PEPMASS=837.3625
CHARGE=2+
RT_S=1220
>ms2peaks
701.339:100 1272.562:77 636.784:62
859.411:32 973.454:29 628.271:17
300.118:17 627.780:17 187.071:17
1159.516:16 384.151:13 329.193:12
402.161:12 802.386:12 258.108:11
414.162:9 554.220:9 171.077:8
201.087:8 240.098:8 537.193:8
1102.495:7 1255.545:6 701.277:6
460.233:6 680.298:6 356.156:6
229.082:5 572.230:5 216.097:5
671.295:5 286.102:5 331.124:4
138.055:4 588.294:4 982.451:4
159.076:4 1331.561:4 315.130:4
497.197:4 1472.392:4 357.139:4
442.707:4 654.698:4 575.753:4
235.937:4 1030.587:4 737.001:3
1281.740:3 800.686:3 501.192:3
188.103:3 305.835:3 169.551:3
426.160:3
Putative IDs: {"GEAGSP(+15.99)GENGTP(+15.99)GAMGPR": "good, 90%"}
PTMs: oxidation on P6 and oxidation on P12
Monoisotopic mass: 1672.7111 Da
Precursor mass error: -0.4 ppm
Backbone bonds with an ion: 13 of 17
Organism: Sparus aurata
What each peak is: {"701.339": "y(7)", "1272.562": "y(13)", "636.784": "y(13)(2+)", "859.411": "y(9)", "973.454": "y(10)", "628.271": "y(13)-17(2+)", "300.118": "int(P(+15.99)GE)", "627.780": "y(13)-18(2+)", "187.071": "b(2)", "1159.516": "y(12)", "384.151": "b(5)-18", "329.193": "y(3)", "402.161": "b(5)", "802.386": "y(8)", "258.108": "b(3)", "414.162": "int(P(+15.99)GEN)", "554.220": "b(7)-18", "171.077": "int(P(+15.99)G)", "201.087": "int(EA)", "240.098": "b(3)-18", "1102.495": "y(11)", "1255.545": "y(13)-17", "701.277": "b(8)", "460.233": "y(4)", "680.298": "y(14)(2+)", "572.230": "b(7)", "216.097": "int(AGS)", "671.295": "y(14)-18(2+)", "588.294": "y(6)", "159.076": "a(2)", "315.130": "b(4)", "497.197": "b(6)-18"}

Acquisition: The biological material was derived from Sparus aurata. Cleavage enzyme: trypsin. MS instrument: Q Exactive.